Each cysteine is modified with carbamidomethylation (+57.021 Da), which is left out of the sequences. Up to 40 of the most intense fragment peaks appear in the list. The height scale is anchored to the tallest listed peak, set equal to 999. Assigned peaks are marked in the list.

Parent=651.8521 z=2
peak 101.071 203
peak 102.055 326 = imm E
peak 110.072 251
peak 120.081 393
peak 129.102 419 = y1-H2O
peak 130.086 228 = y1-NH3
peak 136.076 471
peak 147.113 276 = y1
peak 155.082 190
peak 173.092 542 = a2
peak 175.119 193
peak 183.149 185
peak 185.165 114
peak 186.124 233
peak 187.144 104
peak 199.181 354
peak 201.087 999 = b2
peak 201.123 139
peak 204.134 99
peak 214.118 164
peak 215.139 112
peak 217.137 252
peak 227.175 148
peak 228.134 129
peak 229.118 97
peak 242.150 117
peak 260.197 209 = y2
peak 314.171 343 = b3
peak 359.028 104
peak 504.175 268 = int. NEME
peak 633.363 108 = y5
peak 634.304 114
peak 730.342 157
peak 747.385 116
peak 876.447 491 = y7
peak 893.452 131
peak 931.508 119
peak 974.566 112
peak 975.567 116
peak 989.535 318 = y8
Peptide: AELLNEMEILK (0.99)
Modified residues: none | Formula: C57H99N13O19S | Precursor mass error: -0.3 ppm | Intensity explained: 48% | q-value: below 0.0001 | Organism: Dicentrarchus labrax | Stretches of unproven order: A1-E2, N5-E6, M7-I9

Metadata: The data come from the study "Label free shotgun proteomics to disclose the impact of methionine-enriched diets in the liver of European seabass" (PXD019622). In terms of species, the sample is from Dicentrarchus labrax. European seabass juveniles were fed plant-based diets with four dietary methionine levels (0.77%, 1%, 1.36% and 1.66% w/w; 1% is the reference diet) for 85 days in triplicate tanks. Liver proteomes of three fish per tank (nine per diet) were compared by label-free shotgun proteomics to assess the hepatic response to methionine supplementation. The sample: material: liver; time: 85 days of feeding. enzyme=trypsin. The instrument was Q Exactive.